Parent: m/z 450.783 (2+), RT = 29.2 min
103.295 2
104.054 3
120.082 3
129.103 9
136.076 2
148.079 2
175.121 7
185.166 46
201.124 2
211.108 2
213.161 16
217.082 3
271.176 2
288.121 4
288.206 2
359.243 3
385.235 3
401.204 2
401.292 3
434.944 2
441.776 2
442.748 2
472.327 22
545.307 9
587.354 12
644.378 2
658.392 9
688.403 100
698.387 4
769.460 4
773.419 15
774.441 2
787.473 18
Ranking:
#1 IVTDALLR (prob. 99%)
Mods: none | Elemental formula: C40H73N11O12 | Backbone bonds with an ion: 7 of 7 | Precursor neutral mass: 899.551 Da | Cleavage: one end was not made by the enzyme | Residues the ladder does not order: none
Matched peaks: {"y1+": 175.121, "a2+": 185.166, "internal-VT": 201.124, "b2+": 213.161, "internal-TD": 217.082, "y2-NH3+": 271.176, "internal-TDA": 288.121, "y2+": 288.206, "y7-H2O++": 385.235, "internal-TDAL": 401.204, "y3+": 401.292, "p-H2O++": 441.776, "y4+": 472.327, "y5+": 587.354, "y6+": 688.403, "y7-H2O+": 769.460, "y7+": 787.473}

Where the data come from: Biological source: Acididesulfobacillus acetoxydans. Conditions of this sample: strain: DSM 29876; material: cells; medium: anoxic basal medium with glycerol and yeast extract; time: mid-exponential phase; treatment: nitrate as electron acceptor (20 mM nitrate). Digest: trypsin. Mass spectrometer: Orbitrap Exploris 480. Fragmentation method: HCD.